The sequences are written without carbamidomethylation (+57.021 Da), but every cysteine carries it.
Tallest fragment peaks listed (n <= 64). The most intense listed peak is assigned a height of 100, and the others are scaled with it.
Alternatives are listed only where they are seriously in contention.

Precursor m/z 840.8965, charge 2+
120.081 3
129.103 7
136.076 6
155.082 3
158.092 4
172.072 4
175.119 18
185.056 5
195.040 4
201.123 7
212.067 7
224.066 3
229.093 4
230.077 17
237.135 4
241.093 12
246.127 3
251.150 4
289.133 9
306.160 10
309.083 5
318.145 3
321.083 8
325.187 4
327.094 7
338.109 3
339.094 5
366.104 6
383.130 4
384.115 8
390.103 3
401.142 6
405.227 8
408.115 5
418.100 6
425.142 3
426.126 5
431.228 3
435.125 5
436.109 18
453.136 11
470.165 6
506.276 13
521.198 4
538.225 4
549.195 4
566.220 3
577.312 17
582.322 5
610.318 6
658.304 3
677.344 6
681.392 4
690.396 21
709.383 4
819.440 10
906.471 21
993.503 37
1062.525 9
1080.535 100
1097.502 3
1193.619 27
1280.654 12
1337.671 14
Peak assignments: y1-NH3 (158.092) | int NG (172.072) | y1 (175.119) | int SI (201.123) | b2-H2O (212.067) | int NN (229.093) | b2 (230.077) | y2-NH3 (289.133) | y2 (306.160) | b3-NH3 (327.094) | b4-H2O (383.130) | b4-NH3 (384.115) | b4 (401.142) | y3 (405.227) | b5-H2O (470.165) | y4 (506.276) | y5 (577.312) | y6 (690.396) | y7 (819.440) | y8 (906.471) | y9 (993.503) | y10-H2O (1062.525) | y10 (1080.535) | y11 (1193.619) | y12 (1280.654) | y13 (1337.671)
Likeliest peptide: DNNGSISSSELATVMR [99%]
Modifications: none
Precursor error: -0.0 ppm
Share of listed intensity explained: 67%
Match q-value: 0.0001
Protein match: Calmodulin (CMD1, P06787)
Residues: 23-38
Protein's organism: Saccharomyces cerevisiae
Precursor neutral mass: 1679.778 Da
Residues whose order the peaks leave open: D1-N2

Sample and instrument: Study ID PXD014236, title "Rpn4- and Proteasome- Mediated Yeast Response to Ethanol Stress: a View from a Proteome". Species sampled: Saccharomyces cerevisiae. Baker's yeast strains (wild type, RPN4 deletion, and reduced-proteasome PRE1 promoter mutant) were exposed briefly to ethanol. The proteomes were compared to see how the ubiquitin-proteasome system and Rpn4 shape the ethanol stress response. Recorded for this sample: medium: YPD. The peptides result from digestion with trypsin. The mass spectrometer was Q Exactive HF.